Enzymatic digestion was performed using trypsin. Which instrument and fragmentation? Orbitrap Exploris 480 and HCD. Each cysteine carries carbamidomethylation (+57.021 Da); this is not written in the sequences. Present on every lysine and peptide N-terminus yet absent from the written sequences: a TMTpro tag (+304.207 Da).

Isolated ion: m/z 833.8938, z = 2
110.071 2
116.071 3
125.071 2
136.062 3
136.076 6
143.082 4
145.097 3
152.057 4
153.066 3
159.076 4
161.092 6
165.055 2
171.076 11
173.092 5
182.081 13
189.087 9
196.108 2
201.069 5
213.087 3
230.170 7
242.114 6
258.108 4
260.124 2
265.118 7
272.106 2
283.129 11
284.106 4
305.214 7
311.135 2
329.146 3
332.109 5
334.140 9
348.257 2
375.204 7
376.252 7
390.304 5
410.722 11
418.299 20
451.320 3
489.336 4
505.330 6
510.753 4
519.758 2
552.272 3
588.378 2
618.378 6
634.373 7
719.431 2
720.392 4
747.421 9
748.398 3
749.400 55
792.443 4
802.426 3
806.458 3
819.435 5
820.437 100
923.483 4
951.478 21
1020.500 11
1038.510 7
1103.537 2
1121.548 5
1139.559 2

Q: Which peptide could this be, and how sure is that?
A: ISEDAMSTASSTY
Reliability: very strong, 99%

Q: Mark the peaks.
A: imm. Y (136.076); internal TA-28 (145.097); internal AS (159.076); internal ST-28 (161.092); internal ST-18 (171.076); internal TA (173.092); y1 (182.081); internal ST (189.087); internal STA-18 (242.114); internal STA (260.124); y2-18 (265.118); y2 (283.129); whole tag (305.214); internal SED (332.109); a1 (390.304); b1 (418.299); b2 (505.330); b3 (634.373); b4 (749.400); a5 (792.443); b5-18 (802.426); b5 (820.437); a6 (923.483); b6 (951.478); b7-18 (1020.500); b7 (1038.510); b8-18 (1121.548); b8 (1139.559)